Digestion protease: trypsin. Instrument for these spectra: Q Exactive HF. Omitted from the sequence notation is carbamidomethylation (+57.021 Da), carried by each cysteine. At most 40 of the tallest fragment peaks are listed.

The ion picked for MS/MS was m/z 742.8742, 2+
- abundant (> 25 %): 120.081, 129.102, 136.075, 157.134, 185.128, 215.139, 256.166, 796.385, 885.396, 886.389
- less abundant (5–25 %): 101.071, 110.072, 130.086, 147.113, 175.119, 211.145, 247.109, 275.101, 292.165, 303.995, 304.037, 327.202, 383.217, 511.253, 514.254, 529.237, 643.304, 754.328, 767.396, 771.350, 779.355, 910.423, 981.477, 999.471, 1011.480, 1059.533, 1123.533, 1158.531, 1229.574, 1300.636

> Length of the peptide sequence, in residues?
It has 14 residues.

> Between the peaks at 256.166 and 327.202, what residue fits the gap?
The difference is 71.036, which corresponds to alanine (A), residue mass 71.037.

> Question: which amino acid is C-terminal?
Lysine, i.e. K.

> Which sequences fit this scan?
ALAAFTNPSTNSYK
Match confidence: 99%

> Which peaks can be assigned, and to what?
{"immonium F": 120.081, "y1-H2O+": 129.102, "y1-NH3+": 130.086, "immonium Y": 136.075, "y1+": 147.113, "a2+": 157.134, "b2+": 185.128, "b3+": 256.166, "y2-H2O+": 292.165, "b4+": 327.202, "y4+": 511.253, "y7-NH3+": 779.355, "y7+": 796.385, "y8+": 910.423, "y9+": 1011.480, "y10+": 1158.531, "y11+": 1229.574, "y12+": 1300.636}

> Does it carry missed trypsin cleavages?
The peptide contains none.

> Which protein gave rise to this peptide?
Glutamine synthetase (glnA, A0ABN0BC61), residues 328 to 341.

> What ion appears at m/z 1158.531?
The peak at m/z 1158.531 comes from y10+, that is, the last 10 residues (FTNPSTNSYK), charge 1+.